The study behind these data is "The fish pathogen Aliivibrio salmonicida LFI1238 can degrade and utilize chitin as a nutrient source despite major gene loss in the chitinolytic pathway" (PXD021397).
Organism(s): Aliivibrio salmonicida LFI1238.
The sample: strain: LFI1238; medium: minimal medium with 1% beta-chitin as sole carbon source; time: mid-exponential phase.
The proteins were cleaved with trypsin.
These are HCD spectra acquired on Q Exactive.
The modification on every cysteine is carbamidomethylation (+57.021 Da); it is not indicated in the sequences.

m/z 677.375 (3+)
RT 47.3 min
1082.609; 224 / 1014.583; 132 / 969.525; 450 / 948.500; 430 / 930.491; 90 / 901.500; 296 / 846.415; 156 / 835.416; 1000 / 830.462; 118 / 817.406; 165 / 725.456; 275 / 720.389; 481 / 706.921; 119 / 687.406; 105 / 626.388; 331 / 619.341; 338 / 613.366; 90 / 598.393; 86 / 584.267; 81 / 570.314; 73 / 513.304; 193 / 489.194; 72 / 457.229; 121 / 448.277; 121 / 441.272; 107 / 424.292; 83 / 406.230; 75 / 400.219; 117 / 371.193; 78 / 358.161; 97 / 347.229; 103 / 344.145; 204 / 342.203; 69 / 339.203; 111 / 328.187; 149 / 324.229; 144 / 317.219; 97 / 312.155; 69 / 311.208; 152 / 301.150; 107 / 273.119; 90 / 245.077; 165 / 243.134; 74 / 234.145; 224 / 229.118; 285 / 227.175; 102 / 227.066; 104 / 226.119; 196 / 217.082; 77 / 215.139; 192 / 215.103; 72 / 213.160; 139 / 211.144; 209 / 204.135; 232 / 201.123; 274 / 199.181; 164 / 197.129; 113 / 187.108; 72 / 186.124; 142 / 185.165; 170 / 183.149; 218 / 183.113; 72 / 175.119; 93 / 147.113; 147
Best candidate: GKDVLLVEDIIDTGNTLSK
Confidence: almost certain
Close rivals: -
Calculated mass: 2029.0943 Da; Matched intensity: 72%; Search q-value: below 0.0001; From protein: Hypoxanthine phosphoribosyltransferase (hpt, B6ELF0); Protein positions: 91-109; Taxon: Aliivibrio salmonicida; Neutral mass: 2029.103 Da
Ions assigned:
- y1, 147.11
- y2, 234.15
- y3, 347.23
- y4, 448.28
- y6, 619.34
- y7, 720.39
- y8, 835.42
- y9, 948.50
- b2, 186.12
- b3, 301.15
- b4, 400.22
- b5, 513.30
- b6, 626.39
- b7, 725.46
- b9, 969.53
- b10, 1082.61
- y8-H2O, 817.41
- y9-H2O, 930.49
- a6, 598.39
- internal-LS-H2O, 183.11
- internal-VL-CO, 185.17
- internal-DV-CO, 187.11
- internal-TL-H2O, 197.13
- internal-LL-CO, 199.18
- internal-LS, 201.12
- internal-VL, 213.16
- internal-DV, 215.10
- internal-TL, 215.14
- internal-DT, 217.08
- internal-ED-H2O, 227.07
- internal-LL, 227.18
- internal-VE, 229.12
- internal-ED, 245.08
- internal-TGN, 273.12
- internal-DVL, 328.19
- internal-LVE, 342.20
- internal-VED, 344.15
- internal-EDI, 358.16
- internal-DVLL, 441.27
- internal-LVED, 457.23